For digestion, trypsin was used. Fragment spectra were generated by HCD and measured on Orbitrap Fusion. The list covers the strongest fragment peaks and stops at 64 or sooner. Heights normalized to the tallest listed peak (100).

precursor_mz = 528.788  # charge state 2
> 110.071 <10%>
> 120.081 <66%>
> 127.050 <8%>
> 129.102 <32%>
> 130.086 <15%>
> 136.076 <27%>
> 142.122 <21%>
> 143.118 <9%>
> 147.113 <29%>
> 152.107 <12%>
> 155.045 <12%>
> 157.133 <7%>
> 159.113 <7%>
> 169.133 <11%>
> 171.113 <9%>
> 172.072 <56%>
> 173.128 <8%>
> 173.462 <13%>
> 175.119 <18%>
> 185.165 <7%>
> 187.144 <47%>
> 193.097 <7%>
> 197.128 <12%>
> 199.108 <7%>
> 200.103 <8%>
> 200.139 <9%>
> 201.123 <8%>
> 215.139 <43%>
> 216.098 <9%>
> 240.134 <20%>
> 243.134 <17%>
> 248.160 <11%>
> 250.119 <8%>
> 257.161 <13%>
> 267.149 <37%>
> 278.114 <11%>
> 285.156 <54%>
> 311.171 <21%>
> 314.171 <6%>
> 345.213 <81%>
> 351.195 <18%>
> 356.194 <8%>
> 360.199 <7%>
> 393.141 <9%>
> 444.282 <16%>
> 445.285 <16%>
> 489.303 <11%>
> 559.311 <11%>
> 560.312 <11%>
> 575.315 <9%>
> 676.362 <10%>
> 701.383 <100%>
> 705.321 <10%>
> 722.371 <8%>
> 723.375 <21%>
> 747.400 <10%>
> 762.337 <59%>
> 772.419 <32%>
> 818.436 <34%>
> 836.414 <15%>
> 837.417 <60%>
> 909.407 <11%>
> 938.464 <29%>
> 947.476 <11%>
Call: GNLAPDGSVVK (prob. 99%)
Chemical formula: C45H77N13O16
Observed mass: 1055.561 Da
Residues the ladder does not order: G1-N2, P5-D6, G7-V10
Ion assignments:
129.10 → y(1)-H2O
130.09 → y(1)-NH3
147.11 → y(1)
155.05 → b(2)-NH3
172.07 → b(2)
257.16 → a(3)
285.16 → b(3)
351.20 → y(7)++
356.19 → b(4)
489.30 → y(5)
701.38 → y(7)
772.42 → y(8)